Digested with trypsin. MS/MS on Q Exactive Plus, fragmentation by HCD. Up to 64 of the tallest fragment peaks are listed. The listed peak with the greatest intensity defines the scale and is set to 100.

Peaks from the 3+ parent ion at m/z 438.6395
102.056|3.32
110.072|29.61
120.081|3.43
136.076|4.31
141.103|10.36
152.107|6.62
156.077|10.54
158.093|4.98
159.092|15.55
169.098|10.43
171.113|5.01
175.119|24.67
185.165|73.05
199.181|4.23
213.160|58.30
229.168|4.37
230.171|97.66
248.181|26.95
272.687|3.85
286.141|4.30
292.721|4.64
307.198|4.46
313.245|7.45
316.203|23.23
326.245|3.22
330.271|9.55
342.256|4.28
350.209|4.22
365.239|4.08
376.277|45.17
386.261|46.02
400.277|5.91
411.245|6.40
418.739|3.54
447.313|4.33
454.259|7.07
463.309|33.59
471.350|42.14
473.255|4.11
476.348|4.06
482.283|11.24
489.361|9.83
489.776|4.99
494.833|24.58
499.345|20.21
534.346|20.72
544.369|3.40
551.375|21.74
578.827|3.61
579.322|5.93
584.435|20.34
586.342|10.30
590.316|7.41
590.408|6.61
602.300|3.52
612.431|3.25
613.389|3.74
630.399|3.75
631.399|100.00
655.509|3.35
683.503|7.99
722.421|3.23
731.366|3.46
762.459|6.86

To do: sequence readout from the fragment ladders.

A neutral mass of 1312.897 Da follows from the precursor at m/z 438.6395 with charge 3+.

y series, C-terminal end first, starting from the mass of water plus a proton (19.018):
y1 376.277: +357.259 = K(+229.16)
y2 463.309: +87.032 = S
y3 534.346: +71.037 = A
y4 631.399: +97.053 = P
From the last y ion to the whole peptide (MH+): 682.50 = a stretch of undetermined residues

b series from the N-terminal end, starting value H+ (1.007):
b2 213.160: +212.153 = a mass that would fit L/I + V
b3 326.245: +113.085 = L/I
b4 683.503: +357.258 = K(+229.16)

From these steps alone: {212.153}LK[+229.1629]PASK[+229.1629]. Any L could be I.

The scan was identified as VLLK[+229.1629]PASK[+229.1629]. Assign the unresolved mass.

VL accounts for the 212.153 gap (calc. 212.152).
Whole peptide: calculated 1312.885 Da, measured 1312.897.

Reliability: probable
Annotated peaks:
y1: 376.277
y2: 463.309
y3: 534.346
y4: 631.399
y4++: 316.203
y5++: 494.833
y6++: 551.375
b2: 213.160
b3: 326.245
b4: 683.503
b4++: 342.256
y4-H2O: 613.389
y4-H2O++: 307.198
a2: 185.165
a4: 655.509
internal-PA-CO: 141.103
internal-PA: 169.098
internal-LK[+229.1629]: 471.350
internal-LLK[+229.1629]: 584.435
tag ion: 230.171